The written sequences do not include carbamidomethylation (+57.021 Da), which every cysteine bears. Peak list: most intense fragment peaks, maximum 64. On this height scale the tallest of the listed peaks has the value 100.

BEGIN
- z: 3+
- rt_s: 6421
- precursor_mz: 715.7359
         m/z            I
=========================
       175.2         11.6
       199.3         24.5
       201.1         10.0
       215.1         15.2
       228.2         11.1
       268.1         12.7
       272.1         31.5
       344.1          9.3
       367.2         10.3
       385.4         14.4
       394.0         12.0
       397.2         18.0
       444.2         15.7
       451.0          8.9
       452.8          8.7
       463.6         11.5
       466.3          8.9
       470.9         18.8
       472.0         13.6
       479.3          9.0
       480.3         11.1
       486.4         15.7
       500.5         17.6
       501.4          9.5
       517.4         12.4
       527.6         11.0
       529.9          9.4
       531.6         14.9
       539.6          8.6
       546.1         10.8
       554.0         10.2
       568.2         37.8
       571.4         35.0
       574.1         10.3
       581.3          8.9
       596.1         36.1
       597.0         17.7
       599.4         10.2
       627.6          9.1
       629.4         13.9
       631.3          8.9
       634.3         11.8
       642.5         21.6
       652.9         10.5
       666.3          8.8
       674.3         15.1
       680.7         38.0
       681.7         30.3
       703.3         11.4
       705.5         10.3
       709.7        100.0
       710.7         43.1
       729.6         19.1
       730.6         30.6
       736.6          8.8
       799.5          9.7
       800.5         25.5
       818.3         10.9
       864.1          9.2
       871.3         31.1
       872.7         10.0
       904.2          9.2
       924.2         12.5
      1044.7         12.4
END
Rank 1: LLTSLAAFTALTAAASAADLPR
Conf.: 99%
PTMs: none; Chemical formula: C96H161N25O30; Precursor error: +0.8 ppm; Share of listed intensity explained: 23%; Measured neutral mass: 2144.186 Da
Interpreted peaks:
- y1, 175.2
- a2, 199.3
- y2, 272.1
- y3, 385.4
- y4, 500.5
- y5, 571.4
- b6, 599.4
- y6, 642.5
- y7, 729.6
- b8-H2O, 799.5
- y8, 800.5
- y9, 871.3

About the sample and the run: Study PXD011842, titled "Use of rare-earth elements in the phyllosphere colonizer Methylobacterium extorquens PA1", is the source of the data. The origin of the sample is Methylorubrum extorquens PA1. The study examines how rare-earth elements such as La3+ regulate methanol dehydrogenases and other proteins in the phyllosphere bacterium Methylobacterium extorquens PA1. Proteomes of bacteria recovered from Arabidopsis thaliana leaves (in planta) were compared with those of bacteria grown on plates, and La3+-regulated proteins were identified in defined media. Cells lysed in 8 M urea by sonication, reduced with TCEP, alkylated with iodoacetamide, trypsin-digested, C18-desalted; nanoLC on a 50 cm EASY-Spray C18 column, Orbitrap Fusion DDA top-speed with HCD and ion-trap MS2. Recorded for this sample: strain: PA1; material: bacterial cells. Digestion protease: trypsin. Instrument: Orbitrap Fusion (fragmentation by HCD). The fragment scans are low resolution (about ±0.5 m/z).